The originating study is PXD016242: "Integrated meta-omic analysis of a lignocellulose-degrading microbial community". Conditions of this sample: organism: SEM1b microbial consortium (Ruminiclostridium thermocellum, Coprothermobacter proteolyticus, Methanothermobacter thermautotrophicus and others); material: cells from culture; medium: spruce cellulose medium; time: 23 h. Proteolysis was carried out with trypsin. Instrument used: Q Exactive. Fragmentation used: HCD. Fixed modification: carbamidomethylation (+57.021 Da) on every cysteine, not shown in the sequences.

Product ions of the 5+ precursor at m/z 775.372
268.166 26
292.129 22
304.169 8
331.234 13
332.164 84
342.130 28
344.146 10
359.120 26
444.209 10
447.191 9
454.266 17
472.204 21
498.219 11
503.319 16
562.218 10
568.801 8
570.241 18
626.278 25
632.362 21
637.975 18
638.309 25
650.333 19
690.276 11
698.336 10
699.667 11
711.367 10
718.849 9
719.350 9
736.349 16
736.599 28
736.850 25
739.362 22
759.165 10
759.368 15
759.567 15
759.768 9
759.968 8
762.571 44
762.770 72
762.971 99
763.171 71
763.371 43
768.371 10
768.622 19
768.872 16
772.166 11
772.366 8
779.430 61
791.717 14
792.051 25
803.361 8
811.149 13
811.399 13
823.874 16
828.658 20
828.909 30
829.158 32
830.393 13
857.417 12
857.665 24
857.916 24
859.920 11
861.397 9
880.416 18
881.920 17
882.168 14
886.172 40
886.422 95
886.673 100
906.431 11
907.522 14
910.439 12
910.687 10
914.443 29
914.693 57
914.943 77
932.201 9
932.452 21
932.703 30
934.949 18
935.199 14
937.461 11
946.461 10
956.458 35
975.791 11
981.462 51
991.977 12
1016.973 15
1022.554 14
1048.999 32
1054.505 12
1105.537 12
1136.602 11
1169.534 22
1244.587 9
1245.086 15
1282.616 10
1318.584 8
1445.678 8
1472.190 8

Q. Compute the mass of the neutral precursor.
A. Take the m/z, subtract 1.00728, multiply what remains by 5, and you get 3871.824 Da.

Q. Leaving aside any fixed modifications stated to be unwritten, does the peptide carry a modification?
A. Yes. Mods: oxidation on M1.

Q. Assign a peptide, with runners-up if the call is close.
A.
  M[Oxidation]AIDDAGIKPEDIDYINAHGTSTEYNDKFETAAIK [secure]

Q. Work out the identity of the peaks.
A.
268.166 b3-CH4SO
304.169 a3
331.234 y3
332.164 b3
342.130 internal PED
344.146 internal IDD
359.120 internal DDAG
447.191 b4
454.266 y8 2+
498.219 b5-CH4SO
503.319 y5
562.218 b5
568.801 y10 2+
570.241 internal PEDID
626.278 b7-CH4SO
632.362 y6
637.975 y17 3+
638.309 y17 3+ isotope
650.333 y11 2+
690.276 b7
699.667 y19 3+
739.362 b8-CH4SO
762.571 p-CH4SO 5+
762.770 p-CH4SO 5+ isotope
762.971 p-CH4SO 5+ 2nd isotope
763.171 p-CH4SO 5+ 3rd isotope
779.430 y7
791.717 y21 3+
792.051 y21 3+ isotope
803.361 b8
823.874 b15-NH3 2+
880.416 b16-NH3 2+
907.522 y8
956.458 y17 2+
981.462 b18 2+
991.977 y18 2+
1022.554 y9
1048.999 y19 2+
1105.537 y20 2+
1136.602 y10
1244.587 y22 2+
1245.086 y22 2+ isotope